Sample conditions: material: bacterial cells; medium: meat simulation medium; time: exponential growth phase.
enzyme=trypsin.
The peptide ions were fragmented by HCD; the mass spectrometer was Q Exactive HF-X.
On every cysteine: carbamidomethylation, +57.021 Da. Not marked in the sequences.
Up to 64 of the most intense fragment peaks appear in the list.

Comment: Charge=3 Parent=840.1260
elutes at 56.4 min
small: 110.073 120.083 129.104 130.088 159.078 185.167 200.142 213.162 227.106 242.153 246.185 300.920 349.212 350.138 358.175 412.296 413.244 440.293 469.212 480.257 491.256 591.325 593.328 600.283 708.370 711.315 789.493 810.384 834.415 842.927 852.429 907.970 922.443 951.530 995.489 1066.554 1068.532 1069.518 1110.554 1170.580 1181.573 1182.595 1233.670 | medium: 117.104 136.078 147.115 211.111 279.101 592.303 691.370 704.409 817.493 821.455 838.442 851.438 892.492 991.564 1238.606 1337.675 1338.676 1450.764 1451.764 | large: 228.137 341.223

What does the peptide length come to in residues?
The peptide is 23 residues long.

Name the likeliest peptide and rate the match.
KYADLIIPEGGQNQVAIDLMTTK
Probability correct: 99%

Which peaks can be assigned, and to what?
147.115 (y1), 349.212 (y3), 480.257 (y4), 708.370 (y6), 821.455 (y7), 892.492 (y8), 991.564 (y9), 1233.670 (y11), 851.438 (y16++), 591.325 (b5), 704.409 (b6), 817.493 (b7), 129.104 (y1-H2O), 130.088 (y1-NH3), 842.927 (y16-NH3++), 691.370 (b13-H2O++), 789.493 (a7), 350.138 (int YAD), 413.244 (int ADLI), 469.212 (int PEGGQ), 136.078 (immonium Y)
Probable co-eluting peptide: VQLVGDDLFVTNTEK/2 at m/z 839.45, with 228.137 (b2), 341.223 (b3), 440.293 (b4), 491.256 (y4), 592.303 (y5), 838.442 (y7), 951.530 (y8), 1066.554 (y9), 1238.606 (y11), 1337.675 (y12), 1450.764 (y13)